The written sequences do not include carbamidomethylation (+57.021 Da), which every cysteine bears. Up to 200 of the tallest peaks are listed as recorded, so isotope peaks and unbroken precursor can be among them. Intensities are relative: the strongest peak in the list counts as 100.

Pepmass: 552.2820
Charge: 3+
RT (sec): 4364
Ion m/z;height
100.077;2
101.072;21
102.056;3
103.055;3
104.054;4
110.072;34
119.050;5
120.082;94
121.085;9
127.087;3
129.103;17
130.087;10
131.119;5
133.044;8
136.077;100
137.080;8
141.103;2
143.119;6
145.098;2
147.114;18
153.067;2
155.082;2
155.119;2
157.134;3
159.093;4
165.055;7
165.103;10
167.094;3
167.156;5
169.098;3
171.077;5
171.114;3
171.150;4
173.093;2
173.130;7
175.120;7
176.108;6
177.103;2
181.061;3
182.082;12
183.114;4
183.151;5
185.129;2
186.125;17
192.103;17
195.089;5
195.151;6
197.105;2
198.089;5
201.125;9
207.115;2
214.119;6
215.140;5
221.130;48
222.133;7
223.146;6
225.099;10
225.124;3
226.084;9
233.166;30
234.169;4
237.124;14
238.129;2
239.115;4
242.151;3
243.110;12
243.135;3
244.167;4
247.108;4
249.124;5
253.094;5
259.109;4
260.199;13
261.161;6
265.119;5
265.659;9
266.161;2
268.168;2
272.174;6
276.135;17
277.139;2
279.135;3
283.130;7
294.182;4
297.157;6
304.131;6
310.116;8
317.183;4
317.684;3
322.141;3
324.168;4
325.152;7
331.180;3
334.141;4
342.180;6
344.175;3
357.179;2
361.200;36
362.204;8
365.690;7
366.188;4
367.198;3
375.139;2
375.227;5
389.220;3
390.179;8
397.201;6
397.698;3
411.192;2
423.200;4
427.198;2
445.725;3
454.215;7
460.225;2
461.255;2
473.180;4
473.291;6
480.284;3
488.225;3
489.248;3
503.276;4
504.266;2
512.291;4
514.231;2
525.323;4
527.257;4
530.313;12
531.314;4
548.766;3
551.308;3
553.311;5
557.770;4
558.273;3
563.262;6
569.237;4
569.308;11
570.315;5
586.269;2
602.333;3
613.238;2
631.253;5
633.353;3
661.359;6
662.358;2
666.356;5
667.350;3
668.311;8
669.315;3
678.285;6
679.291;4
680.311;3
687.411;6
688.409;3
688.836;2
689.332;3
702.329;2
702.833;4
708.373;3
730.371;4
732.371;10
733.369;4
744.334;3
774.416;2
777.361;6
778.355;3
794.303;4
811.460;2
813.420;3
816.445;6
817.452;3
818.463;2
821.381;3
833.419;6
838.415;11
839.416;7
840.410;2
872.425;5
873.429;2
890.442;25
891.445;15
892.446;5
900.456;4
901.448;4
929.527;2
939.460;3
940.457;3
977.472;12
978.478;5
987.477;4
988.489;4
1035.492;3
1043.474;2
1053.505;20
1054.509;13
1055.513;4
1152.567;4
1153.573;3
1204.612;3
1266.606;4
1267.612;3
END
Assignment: IFQNVYGTYGHDLK [0.99]
PTMs: none | Formula: C77H111N19O22 | Theoretical neutral mass: 1653.8151 Da | Share of listed intensity explained: 41% | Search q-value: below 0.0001 | Protein match: NADH dehydrogenase [ubiquinone] flavoprotein 1, mitochondrial (NDH51, Q59TD5) | Location: 40-53 | Protein's organism: Candida albicans | Stretches of unproven order: I1-F2, G10-H11
Assigned peaks: 136.077 -> Imm-Y, 120.082 -> Imm-F, 110.072 -> Imm-H, 233.166 -> a2, 890.442 -> y8, 101.072 -> Imm-Q, 1053.505 -> y9, 147.114 -> y1, 129.103 -> y1-H2O, 891.445 -> y8 iso1, 260.199 -> y2, 1054.509 -> y9 iso1, 569.308 -> y5, 130.087 -> y1-NH3, 732.371 -> y6, 121.085 -> Imm-F iso1, 390.179 -> internal-FQN, 137.080 -> Imm-Y iso1, 310.116 -> internal-GHD, 261.161 -> b2, 342.180 -> internal-QNV, 833.419 -> y7, 375.227 -> y3, 872.425 -> y8-H2O, 570.315 -> y5 iso1, 892.446 -> y8 iso2, 473.180 -> internal-YGHD, 234.169 -> a2 iso1, 1152.567 -> y10, 1055.513 -> y9 iso2, 527.257 -> y9++, 423.200 -> internal-GHDL, 733.369 -> y6 iso1, 1035.492 -> y9-H2O, 489.248 -> internal-FQNV, 602.333 -> b5, 389.220 -> b3, 445.725 -> y8++, 1153.573 -> y10 iso1, 689.332 -> y12-H2O++ iso1, 873.429 -> y8-H2O iso1, 688.836 -> y12-H2O++
Likely co-fragmented peptide: YTGIVDCFK (2+, m/z 551.77): 265.119 -> b2, 294.182 -> y2, 322.141 -> b3, 454.215 -> y3, 668.311 -> y5, 838.415 -> y7, 939.460 -> y8

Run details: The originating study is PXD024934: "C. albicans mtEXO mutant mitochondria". The biological material was derived from Candida albicans. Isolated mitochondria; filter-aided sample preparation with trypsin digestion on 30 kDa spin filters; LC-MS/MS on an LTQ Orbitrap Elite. The sample: material: isolated mitochondria; extract: FASP trypsin digest. Enzyme: trypsin. The spectra come from LTQ Orbitrap Elite, and fragmentation was by HCD.